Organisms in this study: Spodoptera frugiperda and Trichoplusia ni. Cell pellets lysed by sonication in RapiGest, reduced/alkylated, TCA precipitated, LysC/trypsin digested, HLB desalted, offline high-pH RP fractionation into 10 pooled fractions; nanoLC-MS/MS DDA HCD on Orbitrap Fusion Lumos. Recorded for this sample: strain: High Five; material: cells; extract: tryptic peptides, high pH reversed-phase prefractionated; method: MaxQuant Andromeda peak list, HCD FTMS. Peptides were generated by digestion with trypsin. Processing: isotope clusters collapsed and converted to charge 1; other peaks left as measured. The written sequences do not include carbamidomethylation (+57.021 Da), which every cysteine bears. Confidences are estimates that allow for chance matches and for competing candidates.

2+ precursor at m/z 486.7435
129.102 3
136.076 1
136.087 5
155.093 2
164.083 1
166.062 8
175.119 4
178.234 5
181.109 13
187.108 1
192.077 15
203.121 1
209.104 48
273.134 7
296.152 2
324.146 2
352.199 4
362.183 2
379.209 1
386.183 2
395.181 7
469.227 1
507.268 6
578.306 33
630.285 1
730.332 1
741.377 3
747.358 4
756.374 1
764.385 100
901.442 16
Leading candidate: AHWAQFGR
Confidence: secure
Mods: none | Monoisotopic mass: 971.4726 Da | Precursor mass error: -0.1 ppm | Intensity explained: 80% | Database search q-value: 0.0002 | Protein: phosphoglucomutase (alpha-D-glucose-1,6-bisphosphate-dependent) (LOC113503659, A0A7E5WL71) | Residues: 414-421 | Taxon: Trichoplusia ni
Ions assigned: 175.119: y1, 181.109: a2, 209.104: b2, 296.152: internal-HW-CO, 324.146: internal-HW, 362.183: y3-NH3, 379.209: y3, 386.183: internal-WAQ, 395.181: b3, 507.268: y4, 578.306: y5, 747.358: y6-NH3, 764.385: y6, 901.442: y7